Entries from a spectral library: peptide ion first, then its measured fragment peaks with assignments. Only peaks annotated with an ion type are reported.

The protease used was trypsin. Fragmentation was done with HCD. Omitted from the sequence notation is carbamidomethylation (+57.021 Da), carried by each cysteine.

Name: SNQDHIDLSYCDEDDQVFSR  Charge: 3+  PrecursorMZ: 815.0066
(1270.499 436) = y10
(1155.519 405) = b10-H2O
(1110.458 639) = y9
(1092.475 205) = y9-H2O
(1010.449 358) = b9
(995.441 395) = y8
(992.440 511) = b9-H2O
(923.415 315) = b8
(866.395 600) = y7
(810.341 230) = b7
(751.378 402) = y6
(695.314 177) = b6
(636.343 277) = y5
(619.313 118) = y5-NH3
(582.227 179) = b5
(508.287 301) = y4
(409.218 624) = y3
(358.133 179) = int NQD
(262.149 355) = y2
(185.055 144) = b2-NH3
(175.118 216) = y1
(136.076 1000) = Y immonium
(133.043 398) = C(cam) immonium
(120.080 230) = F immonium
(110.071 128) = H immonium
(102.055 256) = E immonium
Estimated probability: 0.99

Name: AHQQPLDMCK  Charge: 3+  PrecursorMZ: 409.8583
(666.292 150) = y5
(553.212 532) = y4
(465.221 624) = b4
(438.184 218) = y3
(337.159 262) = b3
(329.181 242) = b6-H2O 2+
(307.143 395) = y2
(209.104 205) = b2
(147.113 1000) = y1
(133.043 225) = C(cam) immonium
(130.086 539) = y1-NH3
(129.102 994) = y1-H2O
(110.072 909) = H immonium
(101.072 432) = Q immonium
Estimated probability: 0.99

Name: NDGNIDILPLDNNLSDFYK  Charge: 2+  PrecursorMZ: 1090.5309
(1667.816 132) = y14 isotope
(1666.825 113) = y14
(1438.726 330) = y12
(1325.640 1000) = y11
(1308.616 68) = y11-NH3
(1115.490 67) = y9
(1000.456 99) = y8
(869.393 82) = y7-NH3
(838.387 78) = b8-NH3
(742.339 135) = b7
(725.310 126) = b7-NH3
(724.329 54) = b7-H2O
(667.342 85) = int PLDNNL
(659.296 71) = y5
(629.251 133) = b6
(612.223 83) = b6-NH3
(514.223 134) = b5
(497.195 104) = b5-NH3
(486.229 49) = a5
(401.141 286) = b4
(373.147 56) = a4
(343.161 55) = int NID
(316.150 59) = int LSD
(298.137 48) = int LSD-H2O
(287.098 90) = b3
(230.076 213) = b2
(228.133 70) = int NI
(211.145 41) = int LP
(202.083 42) = a2
(147.112 52) = y1
(136.075 44) = Y immonium
(120.080 42) = F immonium
Estimated probability: 0.99

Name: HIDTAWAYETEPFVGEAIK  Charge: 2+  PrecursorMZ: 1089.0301
(1926.889 283) = y17
(1639.804 547) = y14
(1453.723 540) = y13
(1382.674 451) = y12
(1317.557 487) = b11
(1219.610 383) = y11
(1080.034 232) = precursor-H2O 2+
(958.435 224) = b8
(860.486 1000) = y8
(795.384 489) = b7
(724.341 317) = b6
(538.262 567) = b5
(520.252 278) = b5-H2O
(517.300 368) = y5
(366.180 349) = b3
(348.163 194) = b3-H2O
(260.196 239) = y2
(251.151 836) = b2
(223.154 916) = a2
(147.113 376) = y1
(136.076 501) = Y immonium
(120.081 244) = F immonium
(110.072 743) = H immonium
(102.055 227) = E immonium
Estimated probability: 0.99